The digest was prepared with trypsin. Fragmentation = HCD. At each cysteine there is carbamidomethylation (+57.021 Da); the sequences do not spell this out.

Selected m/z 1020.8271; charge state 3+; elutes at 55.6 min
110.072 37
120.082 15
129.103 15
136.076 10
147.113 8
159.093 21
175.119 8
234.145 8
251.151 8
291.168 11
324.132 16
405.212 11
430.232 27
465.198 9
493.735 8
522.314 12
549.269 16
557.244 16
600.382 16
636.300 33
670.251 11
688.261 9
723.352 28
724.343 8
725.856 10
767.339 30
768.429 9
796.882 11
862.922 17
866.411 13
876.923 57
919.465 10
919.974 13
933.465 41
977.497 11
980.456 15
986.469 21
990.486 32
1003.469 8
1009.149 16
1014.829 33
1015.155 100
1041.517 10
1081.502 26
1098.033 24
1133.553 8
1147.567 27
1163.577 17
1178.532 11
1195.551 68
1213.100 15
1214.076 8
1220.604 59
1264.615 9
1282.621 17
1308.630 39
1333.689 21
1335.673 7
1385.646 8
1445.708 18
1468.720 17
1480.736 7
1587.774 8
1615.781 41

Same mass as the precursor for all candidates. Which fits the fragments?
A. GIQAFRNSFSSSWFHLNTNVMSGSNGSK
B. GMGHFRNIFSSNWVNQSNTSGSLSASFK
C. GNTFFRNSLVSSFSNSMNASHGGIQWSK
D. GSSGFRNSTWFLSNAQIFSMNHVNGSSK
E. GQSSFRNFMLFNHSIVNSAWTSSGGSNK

The answer is A.

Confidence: 0.99
Ions assigned:
prec-NH3+++ 1015.155
y12 1195.551
b15++ 876.923
b16++ 933.465
b14 1615.781
y13 1308.630
imm. H 110.072
y7 636.300
prec-H2O+++ 1014.829
b17++ 990.486
y8 767.339
y14++ 723.352
b20++ 1147.567
y11 1081.502
b19++ 1098.033
imm. W 159.093
y14 1445.708
b13 1468.720
b12 1282.621
y6 549.269
y10 980.456
y1-H2O 129.103
b21++ 1213.100
imm. F 120.082
y9 866.411
y4 405.212
y15++ 796.882
y12-NH3 1178.532
y3 291.168
b13-H2O++ 725.856
b12-H2O 1264.615
b25++ 1385.646
y2 234.145
a14 1587.774
y1 147.113
internal HL 251.151